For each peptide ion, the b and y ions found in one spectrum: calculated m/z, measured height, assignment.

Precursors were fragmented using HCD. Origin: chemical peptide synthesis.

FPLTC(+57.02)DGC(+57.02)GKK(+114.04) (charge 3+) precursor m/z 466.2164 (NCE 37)
389.251[100] [y2+]
606.303[59] [y4+]
446.272[44] [y3+]
245.128[42] [b2+]
261.156[33] [y1+]
459.260[28] [b4+]
663.324[24] [y5+]
778.351[17] [y6+]
358.213[16] [b3+]
1039.430[15] [y8+]
734.318[12] [b6+]
619.291[10] [b5+]

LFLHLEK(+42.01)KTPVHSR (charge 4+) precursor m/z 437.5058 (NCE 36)
595.331[100] [y5+]
399.210[42] [y3+]
696.379[24] [y6+]
298.169[21] [y5++]
498.278[17] [y4+]
262.151[15] [y2+]
175.119[12] [y1+]
824.474[11] [y7+]
458.593[8] [y11+++]
618.857[8] [y10++]
687.386[8] [y11++]
200.109[7] [y3++]
497.793[7] [y8++]
511.303[7] [b4+]
1123.622[7] [y9+]
261.160[6] [b2+]
562.315[4] [y9++]
348.693[3] [y6++]
624.387[3] [b5+]
994.579[3] [y8+]
249.643[2] [y4++]
377.218[1] [b6++]
496.288[1] [y12+++]
1236.706[1] [y10+]

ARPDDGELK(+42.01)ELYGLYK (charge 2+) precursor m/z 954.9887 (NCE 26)
555.252[100] [b5+]
310.176[77] [y2+]
1599.801[75] [b14+]
743.862[72] [b13++]
1354.725[62] [y11+]
1153.548[57] [b10+]
480.282[55] [y4+]
1266.632[50] [b11+]
1429.696[45] [b12+]
1486.717[43] [b13+]
440.225[38] [b4+]
643.345[35] [y5+]
633.820[33] [b11++]
1681.832[30] [y14+]
1762.865[29] [b15+]
577.278[28] [b10++]
147.113[26] [y1+]
756.429[26] [y6+]
1024.506[26] [b9+]
800.404[23] [b14++]
228.146[22] [b2+]
741.316[19] [b7+]
715.352[17] [b12++]
1469.752[17] [y12+]
423.260[15] [y3+]
881.936[15] [b15++]
841.420[14] [y14++]
1168.661[14] [y9+]
885.472[12] [y7+]
854.400[8] [b8+]
1055.577[8] [y8+]
512.757[5] [b9++]

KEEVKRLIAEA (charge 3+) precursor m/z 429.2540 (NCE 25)
598.854[100] [b10++]
534.332[38] [b9++]
498.814[14] [b8++]
579.330[11] [y10++]
450.287[5] [y8++]
387.187[3] [b3+]
219.098[2] [y2+]
290.135[2] [y3+]
442.272[2] [b7++]
514.809[2] [y9++]
486.256[1] [b4+]

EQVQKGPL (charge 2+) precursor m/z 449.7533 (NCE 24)
641.398[100] [y6+]
542.330[91] [y5+]
414.271[68] [y4+]
258.108[31] [b2+]
229.155[30] [y2+]
321.203[27] [y6++]
286.176[21] [y3+]
670.352[6] [b6+]
357.177[4] [b3+]
385.232[4] [y7++]
384.206[2] [b7++]
613.330[2] [b5+]
271.668[1] [y5++]

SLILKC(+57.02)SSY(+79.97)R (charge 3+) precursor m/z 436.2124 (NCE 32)
752.243[100] [y5+]
440.673[70] [y6++]
880.338[50] [y6+]
592.213[48] [y4+]
497.215[45] [y7++]
201.123[31] [b2+]
553.757[23] [y8++]
505.181[14] [y3+]
175.119[9] [y1+]
993.422[9] [y7+]
418.149[6] [y2+]
376.625[3] [y5++]
314.207[2] [b3+]
610.299[2] [y9++]

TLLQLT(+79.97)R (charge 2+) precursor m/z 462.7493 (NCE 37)
215.139[100] [b2+]
175.119[43] [y1+]
710.360[22] [y5+]
597.276[5] [y4+]
328.223[3] [b3+]
469.217[3] [y3+]
456.282[2] [b4+]

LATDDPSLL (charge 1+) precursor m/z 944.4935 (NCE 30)
429.271[100] [y4+]
516.230[28] [b5+]
700.315[21] [b7+]
813.399[21] [b8+]
245.186[17] [y2+]
185.128[13] [b2+]
544.298[10] [y5+]
286.176[6] [b3+]
401.203[6] [b4+]
332.218[5] [y3+]
613.283[5] [b6+]

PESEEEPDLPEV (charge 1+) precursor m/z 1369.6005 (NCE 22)
1026.426[100] [b9+]
669.345[42] [y6+]
913.342[22] [b8+]
701.262[19] [b6+]
1252.522[12] [b11+]
344.182[8] [y3+]
798.388[7] [y7+]
572.220[4] [b5+]
1123.479[3] [b10+]

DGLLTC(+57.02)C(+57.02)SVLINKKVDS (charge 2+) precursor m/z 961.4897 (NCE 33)
286.140[100] [b3+]
690.378[31] [y6+]
448.240[20] [y4+]
803.462[18] [y7+]
576.335[16] [y5+]
399.224[14] [b4+]
916.546[13] [y8+]
762.381[12] [y13++]
500.271[9] [b5+]
818.923[8] [y14++]
1102.647[8] [y10+]
908.968[7] [b16++]
1422.708[7] [y12+]
851.455[6] [b15++]
903.976[6] [y16++]
1262.677[6] [y11+]
711.858[5] [y12++]
173.056[4] [b2+]
660.302[4] [b6+]
1006.433[4] [b9+]
1015.615[4] [y9+]
631.842[3] [y11++]

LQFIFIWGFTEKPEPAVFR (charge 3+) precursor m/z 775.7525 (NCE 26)
1042.554[100] [y17++]
912.478[62] [y15++]
242.150[59] [b2+]
969.020[32] [y16++]
782.401[29] [y13++]
389.218[28] [b3+]
838.943[20] [y14++]
815.441[15] [y7+]
689.362[14] [y12++]
502.302[5] [b4+]
589.346[5] [y5+]
1106.583[5] [y18++]
408.224[4] [y7++]
943.536[4] [y8+]
175.119[3] [y1+]
649.371[3] [b5+]
660.851[3] [y11++]
587.317[2] [y10++]
762.455[2] [b6+]
1173.626[2] [y10+]
1377.716[2] [y12+]
948.534[1] [b7+]